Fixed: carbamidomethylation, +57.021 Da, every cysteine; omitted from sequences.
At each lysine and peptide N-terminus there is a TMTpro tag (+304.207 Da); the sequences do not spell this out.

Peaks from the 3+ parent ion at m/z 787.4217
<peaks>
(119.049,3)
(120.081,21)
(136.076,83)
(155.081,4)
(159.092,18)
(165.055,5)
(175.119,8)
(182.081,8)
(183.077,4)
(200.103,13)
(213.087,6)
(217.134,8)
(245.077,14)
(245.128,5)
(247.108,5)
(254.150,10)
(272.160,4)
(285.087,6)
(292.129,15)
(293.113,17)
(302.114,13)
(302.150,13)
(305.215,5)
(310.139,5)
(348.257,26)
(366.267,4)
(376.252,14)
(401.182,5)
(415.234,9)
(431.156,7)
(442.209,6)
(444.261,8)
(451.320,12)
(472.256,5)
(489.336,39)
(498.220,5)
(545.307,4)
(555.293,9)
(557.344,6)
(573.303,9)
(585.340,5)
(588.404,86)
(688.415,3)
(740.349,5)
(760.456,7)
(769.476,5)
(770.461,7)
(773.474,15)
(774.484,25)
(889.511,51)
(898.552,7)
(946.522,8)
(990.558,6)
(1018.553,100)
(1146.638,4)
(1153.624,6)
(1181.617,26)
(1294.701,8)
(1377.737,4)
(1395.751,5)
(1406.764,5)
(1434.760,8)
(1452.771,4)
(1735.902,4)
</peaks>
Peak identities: 182.081 y1 +Y | 310.139 y2 +Q | 376.252 b1 +A | 489.336 b2 +I | 588.404 b3 +V | 774.484 b4 +W | 889.511 b5 +D | 1018.553 b6 +E | 1181.617 b7 +Y | 1294.701 b8 +L | 1395.751 b9 +T | 1452.771 b10 +G | 292.129 y2-H2O | 293.113 y2-NH3 | 1377.737 b9-H2O | 1434.760 b10-H2O | 1735.902 b13-H2O | 348.257 a1 | 990.558 a6 | 1153.624 a7 | 155.081 int(GP) | 200.103 int(AQ) | 217.134 int(PF-CO) | 245.077 int(DE) | 245.128 int(PF) | 254.150 int(LTG-H2O) | 272.160 int(LTG) | 302.114 int(WD) | 302.150 int(GPF) | 401.182 int(VWD) | 415.234 int(PFGL) | 431.156 int(WDE) | 120.081 imm. F | 136.076 imm. Y | 159.092 imm. W | 305.215 intact tag
First choice: AIVWDEYLTGPFGLIAQY
How sure: 0.99
Mods: only the fixed ones; Calculated monoisotopic mass: 2359.2425 Da; Mass error: +0.3 ppm; Intensity explained: 80%; Cleavages seen: 12 of 17; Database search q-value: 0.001; From protein: Vacuolar protein sorting-associated protein 33A (Vps33a, Q63615); Residues: 35-52; Observed mass: 2359.243 Da; Order not fixed by the main ion series: P11-A16

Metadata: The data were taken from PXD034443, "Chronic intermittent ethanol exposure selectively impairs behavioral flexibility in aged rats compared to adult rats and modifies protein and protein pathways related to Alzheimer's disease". The sample was obtained from Rattus norvegicus. Recorded for this sample: material: hippocampus; time: young adult (8 weeks old at start); tmt mix: ethanol gavage and water gavage rats; fraction: 12. The enzyme used for digestion was trypsin. Tandem mass spectra were obtained on Q Exactive HF.